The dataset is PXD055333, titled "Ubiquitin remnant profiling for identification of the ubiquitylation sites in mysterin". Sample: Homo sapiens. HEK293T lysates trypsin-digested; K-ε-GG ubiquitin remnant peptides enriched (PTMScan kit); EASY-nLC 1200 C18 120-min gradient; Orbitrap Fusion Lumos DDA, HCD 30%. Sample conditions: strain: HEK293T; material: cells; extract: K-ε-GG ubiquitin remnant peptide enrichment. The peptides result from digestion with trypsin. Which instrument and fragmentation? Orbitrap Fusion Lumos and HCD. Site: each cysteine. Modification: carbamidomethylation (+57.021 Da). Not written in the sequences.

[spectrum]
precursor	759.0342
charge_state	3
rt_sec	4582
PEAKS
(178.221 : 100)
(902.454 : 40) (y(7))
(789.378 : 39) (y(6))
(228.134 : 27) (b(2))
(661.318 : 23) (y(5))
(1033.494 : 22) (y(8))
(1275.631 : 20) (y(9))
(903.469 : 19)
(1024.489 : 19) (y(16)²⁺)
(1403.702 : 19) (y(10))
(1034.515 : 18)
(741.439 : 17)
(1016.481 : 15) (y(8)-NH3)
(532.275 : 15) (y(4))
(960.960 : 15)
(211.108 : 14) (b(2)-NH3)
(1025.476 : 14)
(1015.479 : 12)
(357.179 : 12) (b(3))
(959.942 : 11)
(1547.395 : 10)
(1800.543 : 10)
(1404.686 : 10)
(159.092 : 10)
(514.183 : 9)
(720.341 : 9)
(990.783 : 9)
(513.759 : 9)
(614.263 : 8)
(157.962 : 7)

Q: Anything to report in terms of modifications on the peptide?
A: Yep: a diglycine remnant of ubiquitin on K10.

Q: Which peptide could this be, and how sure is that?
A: VQESADELQK[+114.0429]MLQEDELR (near certain)

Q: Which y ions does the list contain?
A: y4, y5, y6, y7, y8, y9, y10 and y16.